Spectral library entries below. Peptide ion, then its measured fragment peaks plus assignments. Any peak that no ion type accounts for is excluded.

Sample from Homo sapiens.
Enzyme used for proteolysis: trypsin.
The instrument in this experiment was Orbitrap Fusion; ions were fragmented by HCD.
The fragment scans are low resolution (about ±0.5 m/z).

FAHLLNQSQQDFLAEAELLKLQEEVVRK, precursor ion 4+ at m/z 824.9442
1) 129.16 <112> = y1-H2O
2) 201.23 <62> = b2-H2O
3) 348.70 <55> = b6^2
4) 356.30 <133> = b3
5) 412.90 <72> = b7^2
6) 456.15 <89> = b8^2
7) 469.36 <119> = b4
8) 565.09 <80> = y9^2
9) 582.44 <137> = b5
10) 584.53 <89> = b10^2
11) 630.53 <84> = y5
12) 678.17 <147> = y11^2
13) 696.48 <127> = b6
14) 742.72 <190> = y12^2
15) 778.23 <340> = y13^2
16) 842.77 <430> = y14^2
17) 878.30 <999> = y15^2
18) 911.48 <116> = b8
19) 912.54 <64> = b8 13C
20) 934.79 <611> = y16^2
21) 1000.61 <186> = y8
22) 1008.33 <359> = y17^2
23) 1065.80 <544> = y18^2
24) 1128.73 <125> = y9
25) 1129.81 <437> = y19^2
26) 1193.86 <87> = y20^2
27) 1237.38 <75> = y21^2
28) 1241.74 <56> = y10
29) 1242.75 <55> = y10 13C
30) 1282.61 <69> = b11
31) 1283.70 <49> = b11 13C
Certainty: firm